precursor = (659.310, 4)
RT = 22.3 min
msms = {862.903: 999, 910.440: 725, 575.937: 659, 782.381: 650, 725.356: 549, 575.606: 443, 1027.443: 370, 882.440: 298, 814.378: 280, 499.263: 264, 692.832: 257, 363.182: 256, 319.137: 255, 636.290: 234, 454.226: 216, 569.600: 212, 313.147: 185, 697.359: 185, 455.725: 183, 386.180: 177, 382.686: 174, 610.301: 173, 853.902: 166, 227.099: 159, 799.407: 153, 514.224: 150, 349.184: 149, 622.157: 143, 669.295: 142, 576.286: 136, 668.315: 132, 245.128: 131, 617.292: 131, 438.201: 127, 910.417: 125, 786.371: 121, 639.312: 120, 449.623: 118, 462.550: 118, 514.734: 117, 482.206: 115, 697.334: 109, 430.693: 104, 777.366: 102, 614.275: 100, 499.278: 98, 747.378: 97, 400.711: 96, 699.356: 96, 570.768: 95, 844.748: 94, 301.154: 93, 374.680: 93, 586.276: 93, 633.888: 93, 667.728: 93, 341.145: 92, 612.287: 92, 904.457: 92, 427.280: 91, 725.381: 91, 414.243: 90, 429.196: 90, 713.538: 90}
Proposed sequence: LNRDPEGQPGGELMLGGTDSKYYH, probability 99%
Molecular formula: C113H172N32O39S | Intensity explained: 63% | Bonds covered: 13 of 23 | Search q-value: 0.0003 | Order taken from the database: L1-D4, P5-E6, G10-E12, G16-D19, Y23-H24
Peak identities: 862.903 y16²⁺ | 910.440 b8 | 575.937 y16³⁺ isotope | 782.381 b7 | 725.356 b6 | 575.606 y16³⁺ | 1027.443 y9 | 882.440 a8 | 814.378 y15²⁺ | 499.263 b4 | 692.832 y12²⁺ | 363.182 b6²⁺ | 319.137 y2 | 636.290 y11²⁺ | 697.359 a6 | 455.725 b8²⁺ | 386.180 internal-NRD | 382.686 b7-H2O²⁺ | 610.301 y4 | 853.902 y16-H2O²⁺ | 514.224 y9²⁺ | 482.206 y3 | 697.334 y5 | 570.768 y10²⁺ | 341.145 internal-PGGE

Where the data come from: The specimen is from Mus musculus. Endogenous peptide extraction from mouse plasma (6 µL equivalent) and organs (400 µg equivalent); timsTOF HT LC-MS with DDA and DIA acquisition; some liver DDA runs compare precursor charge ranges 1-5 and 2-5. Sample conditions: material: muscle; extract: endogenous peptide extract. No protease step here; the peptides were measured undigested. For these measurements the instrument was timsTOF HT.